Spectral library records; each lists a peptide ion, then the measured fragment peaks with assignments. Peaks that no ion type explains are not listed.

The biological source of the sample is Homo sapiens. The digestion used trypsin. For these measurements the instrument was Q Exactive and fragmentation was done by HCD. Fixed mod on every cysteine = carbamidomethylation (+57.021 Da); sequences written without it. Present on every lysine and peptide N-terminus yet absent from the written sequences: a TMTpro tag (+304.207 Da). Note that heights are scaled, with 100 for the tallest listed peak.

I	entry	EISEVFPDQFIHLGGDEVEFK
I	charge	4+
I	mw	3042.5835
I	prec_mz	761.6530
101.071 4 Imm-Q
102.055 14 Imm-E
110.072 18 Imm-H
120.081 100 Imm-F
201.123 4 int IS
213.087 7 int PD
223.155 6 int IH-CO
229.118 3 int EV
244.093 3 int DQ
251.150 10 int IH
299.697 4 y2^2+
305.214 8 tag ion
341.145 18 int PDQ
398.219 4 int FIH
406.262 3 a1
434.257 23 b1
451.320 69 y1
488.214 13 int FPDQ
547.341 18 b2
598.388 45 y2
601.298 5 int PDQFI
616.362 11 b3-H2O
634.373 13 b3
709.422 5 y3-H2O
727.431 20 y3
735.420 10 a4
738.357 10 int PDQFIH
745.405 8 b4-H2O
763.415 79 b4
834.489 6 a5
862.484 42 b5
1009.553 18 b6
1109.553 3 b17^2+
1184.612 5 y8
Estimated probability: 99%

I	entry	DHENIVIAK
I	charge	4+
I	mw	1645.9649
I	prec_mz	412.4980
102.055 9 Imm-E
110.071 16 Imm-H
226.082 2 int EN-H2O
244.093 2 int EN
270.148 1 b2-H2O^2+
279.153 29 b2^2+
305.214 6 tag ion
334.669 2 b3-H2O^2+
343.675 43 b3^2+
381.151 1 int HEN
391.691 7 b4-H2O^2+
392.186 3 b4-NH3^2+
400.696 100 b4^2+
420.241 22 b1
448.232 1 b5-H2O^2+
451.319 33 y1
457.238 11 b5^2+
522.357 26 y2
529.305 4 a2
557.300 19 b2
635.441 4 y3
658.346 1 a3
686.342 6 b3
800.385 4 b4
Estimated probability: 99%

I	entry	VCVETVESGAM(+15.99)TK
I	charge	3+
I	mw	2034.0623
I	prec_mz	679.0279
102.055 24 Imm-E
145.061 9 int SG
173.128 16 int TV-CO
201.123 13 int TV
216.098 15 int SGA
229.118 13 int VE
267.682 7 y2-H2O^2+
305.214 20 tag ion
312.155 12 int VET-H2O
330.166 6 int VET
341.199 13 y3-H2O^2+
376.288 14 a1
404.282 63 b1
451.320 79 y1
534.357 13 y2-H2O
536.317 7 a2
552.367 77 y2
564.313 100 b2
635.403 32 y3-CH4SO
663.381 67 b3
681.393 6 y3-H2O
699.402 17 y3
706.441 11 y4-CH4SO
763.463 15 y5-CH4SO
770.440 6 y4
792.424 77 b4
827.459 6 y5
850.497 18 y6-CH4SO
865.478 7 a5
875.461 65 b5-H2O
893.472 57 b5
914.493 7 y6
974.527 10 b6-H2O
979.536 6 y7-CH4SO
992.541 11 b6
1121.579 6 b7
Estimated probability: 99%

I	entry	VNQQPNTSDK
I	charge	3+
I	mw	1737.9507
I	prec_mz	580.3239
101.071 58 Imm-Q
305.214 100 tag ion
376.288 30 a1
404.283 87 b1
451.320 76 y1
518.326 66 b2
566.347 34 y2
618.389 15 a3
646.384 42 b3
653.380 29 y3
746.449 11 a4
754.426 20 y4
774.443 28 b4
Estimated probability: 99%

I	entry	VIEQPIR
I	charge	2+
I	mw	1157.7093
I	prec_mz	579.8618
101.071 54 Imm-Q
102.055 13 Imm-E
112.087 12 Imm-R-NH3
158.092 24 y1-NH3
175.119 100 y1
271.176 12 y2-NH3
305.214 39 tag ion
339.202 11 int QPI
368.229 58 y3-NH3
371.191 7 int IEQ
376.288 19 a1
385.256 30 y3
404.283 47 b1
495.304 16 y4-H2O
496.286 21 y4-NH3
513.314 56 y4
517.367 32 b2
646.409 36 b3
746.473 7 a4
755.440 16 y6
774.469 34 b4
Estimated probability: 99%